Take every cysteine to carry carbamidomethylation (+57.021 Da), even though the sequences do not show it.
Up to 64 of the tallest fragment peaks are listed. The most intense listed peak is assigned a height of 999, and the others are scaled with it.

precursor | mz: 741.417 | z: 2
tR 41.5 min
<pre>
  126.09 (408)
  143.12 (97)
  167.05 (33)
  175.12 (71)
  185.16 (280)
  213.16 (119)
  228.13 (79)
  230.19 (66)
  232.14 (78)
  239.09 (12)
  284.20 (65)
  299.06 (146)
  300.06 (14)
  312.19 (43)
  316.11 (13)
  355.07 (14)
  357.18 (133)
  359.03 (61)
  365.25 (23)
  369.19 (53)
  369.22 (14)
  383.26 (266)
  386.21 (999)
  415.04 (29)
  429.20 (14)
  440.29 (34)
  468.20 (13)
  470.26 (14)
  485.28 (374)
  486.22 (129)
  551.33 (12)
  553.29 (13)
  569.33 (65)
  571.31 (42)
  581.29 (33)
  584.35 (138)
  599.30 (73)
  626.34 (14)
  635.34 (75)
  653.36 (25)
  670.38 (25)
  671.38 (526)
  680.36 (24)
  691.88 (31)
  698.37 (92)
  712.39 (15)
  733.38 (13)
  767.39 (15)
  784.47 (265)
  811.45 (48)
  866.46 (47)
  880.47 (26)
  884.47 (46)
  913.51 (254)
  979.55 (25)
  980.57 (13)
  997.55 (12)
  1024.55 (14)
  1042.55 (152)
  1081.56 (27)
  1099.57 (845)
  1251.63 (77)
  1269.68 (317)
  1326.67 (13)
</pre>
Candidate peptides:
#1 VIK[Acetyl]GEEISVVPNR, 99%
PTMs: acetylation on K3; Chemical formula: C65H112N18O21; Calculated monoisotopic mass: 1480.8249 Da; Source protein: Interleukin-36 receptor antagonist protein (IL36RN, Q9UBH0); Protein positions: 36-48; Protein's organism: Homo sapiens; Measured neutral mass: 1480.819 Da
Ion assignments:
126.09	immonium K(ac)-NH3
143.12	immonium K(ac)
175.12	y1
185.16	a2
213.16	b2
228.13	internal K[Acetyl]G
284.20	internal IK[Acetyl]
316.11	internal GEE
357.18	internal K[Acetyl]GE
365.25	b3-H2O
369.19	y3-NH3
383.26	b3
386.21	y3
429.20	internal GEEI
440.29	b4
470.26	internal IK[Acetyl]GE
485.28	y4
486.22	internal K[Acetyl]GEE
569.33	b5
584.35	y5
626.34	y11-H2O++
635.34	y11++
670.38	a6
671.38	y6
680.36	b6-H2O
691.88	y12++
698.37	b6
784.47	y7
811.45	b7
880.47	b8-H2O
913.51	y8
979.55	b9-H2O
997.55	b9
1042.55	y9
1081.56	y10-H2O
1099.57	y10
1269.68	y11

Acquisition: Material from Homo sapiens was analysed. Proteolysis was carried out with trypsin. Peptide fragmentation: HCD.